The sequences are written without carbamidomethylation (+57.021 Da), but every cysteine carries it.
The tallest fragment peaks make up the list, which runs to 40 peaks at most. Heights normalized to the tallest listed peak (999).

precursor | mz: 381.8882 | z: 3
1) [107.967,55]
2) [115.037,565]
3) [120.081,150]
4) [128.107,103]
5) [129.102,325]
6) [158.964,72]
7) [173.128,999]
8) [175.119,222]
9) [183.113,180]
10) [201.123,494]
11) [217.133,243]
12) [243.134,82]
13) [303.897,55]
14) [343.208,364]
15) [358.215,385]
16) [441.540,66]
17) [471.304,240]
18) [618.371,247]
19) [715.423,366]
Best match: SIEVPFKPAR (almost certain)
Molecular formula: C53H86N14O14
Intensity explained: 72%
Bond coverage: 6 of 9
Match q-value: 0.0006
Order not fixed by the main ion series: S1-I2, E3-V4, P8-A9
Peaks accounted for:
* 175.119 = y1+
* 343.208 = y3+
* 471.304 = y4+
* 618.371 = y5+
* 715.423 = y6+
* 358.215 = y6++
* 201.123 = b2+
* 183.113 = b2-H2O+
* 173.128 = a2+
* 243.134 = IE internal
* 120.081 = immonium F

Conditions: The sample derives from Rattus norvegicus. Sample conditions: method: nanoLC-MS/MS, data-dependent acquisition, label-free. Peptides were produced with trypsin as the protease.